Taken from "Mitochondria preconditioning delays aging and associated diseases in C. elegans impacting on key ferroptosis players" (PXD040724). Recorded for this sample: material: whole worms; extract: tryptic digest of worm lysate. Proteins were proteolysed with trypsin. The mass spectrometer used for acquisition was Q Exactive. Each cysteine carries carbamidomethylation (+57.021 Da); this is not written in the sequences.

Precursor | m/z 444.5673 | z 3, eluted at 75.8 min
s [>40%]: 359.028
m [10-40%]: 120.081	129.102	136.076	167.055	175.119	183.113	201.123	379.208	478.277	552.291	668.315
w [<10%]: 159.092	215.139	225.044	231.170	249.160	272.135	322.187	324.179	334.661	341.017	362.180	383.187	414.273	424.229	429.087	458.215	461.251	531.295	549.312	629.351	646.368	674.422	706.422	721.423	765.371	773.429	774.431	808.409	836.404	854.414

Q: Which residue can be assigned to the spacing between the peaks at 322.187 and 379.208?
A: The gap equals 57.021 and corresponds to glycine (G), which has a residue mass of 57.021.

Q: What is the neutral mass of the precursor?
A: Subtract 1.00728 from the m/z and multiply the result by 3: 1330.680 Da.

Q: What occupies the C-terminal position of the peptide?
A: Arginine, R.

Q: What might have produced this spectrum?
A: {"EVWRDPAVGFR": 0.99}

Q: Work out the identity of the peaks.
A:
175.119,y(1)
322.187,y(2)
379.208,y(3)
478.277,y(4)
549.312,y(5)
646.368,y(6)
552.291,y(9)^2
854.414,b(7)
362.180,y(3)-NH3
461.251,y(4)-NH3
668.315,b(5)-H2O
334.661,b(5)-H2O^2
765.371,b(6)-H2O
383.187,b(6)-H2O^2
836.404,b(7)-H2O
201.123,a(2)
272.135,int(RD)
458.215,int(WRD)
120.081,imm(F)
159.092,imm(W)

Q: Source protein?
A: Thioredoxin domain-containing protein 17 (txdc-17, Q9BL27), residues 80 to 90.